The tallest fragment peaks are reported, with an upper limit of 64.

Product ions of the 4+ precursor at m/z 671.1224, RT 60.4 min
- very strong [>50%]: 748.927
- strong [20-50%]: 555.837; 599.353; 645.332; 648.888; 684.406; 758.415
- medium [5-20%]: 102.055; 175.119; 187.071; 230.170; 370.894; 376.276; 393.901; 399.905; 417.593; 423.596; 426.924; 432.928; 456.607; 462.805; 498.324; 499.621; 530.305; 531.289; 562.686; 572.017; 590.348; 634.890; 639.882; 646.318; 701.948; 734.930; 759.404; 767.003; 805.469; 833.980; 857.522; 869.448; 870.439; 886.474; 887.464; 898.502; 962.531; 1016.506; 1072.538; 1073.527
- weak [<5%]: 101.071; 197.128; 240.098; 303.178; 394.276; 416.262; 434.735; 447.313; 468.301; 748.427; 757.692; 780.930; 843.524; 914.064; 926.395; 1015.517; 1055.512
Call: (+229.16)-K(+229.16)K(+72.02)HADSVAELGEQIDNLQR (leaning, 75%)
Peak annotations:
y1: 175.12
y2: 303.18
y3: 416.26
y4: 530.31
y5: 645.33
y6: 758.42
y7: 886.47
y8: 1015.52
y9: 1072.54
b2^2: 394.28
b3^2: 462.81
b4^2: 498.32
b5^2: 555.84
b5^3: 370.89
b6^2: 599.35
b6^3: 399.91
b7^2: 648.89
b7^3: 432.93
b8^2: 684.41
b8^3: 456.61
b9^2: 748.93
b9^3: 499.62
b10^2: 805.47
b11^2: 833.98
b12^2: 898.50
b13^2: 962.53
y7-17: 869.45
y7-18^2: 434.74
y9-17: 1055.51
y16-18^2: 870.44
b6-18^2: 590.35
b7-18^2: 639.88
AD internal: 187.07
immonium Q: 101.07
immonium E: 102.06
whole tag: 230.17

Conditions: Source species: Mus musculus. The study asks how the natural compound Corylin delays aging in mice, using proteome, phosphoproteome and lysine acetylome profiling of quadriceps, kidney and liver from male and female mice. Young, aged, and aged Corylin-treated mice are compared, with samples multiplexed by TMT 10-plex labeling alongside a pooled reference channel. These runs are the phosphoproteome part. Sample details: strain: C57BL/6J; material: quadriceps muscle; extract: TiO2 phosphopeptide enrichment (acetyl-lysine flow-through); sex: male; mixed groups: young, aged, aged + Corylin, pooled reference. The protease used was trypsin. These spectra were measured on Orbitrap Fusion Lumos.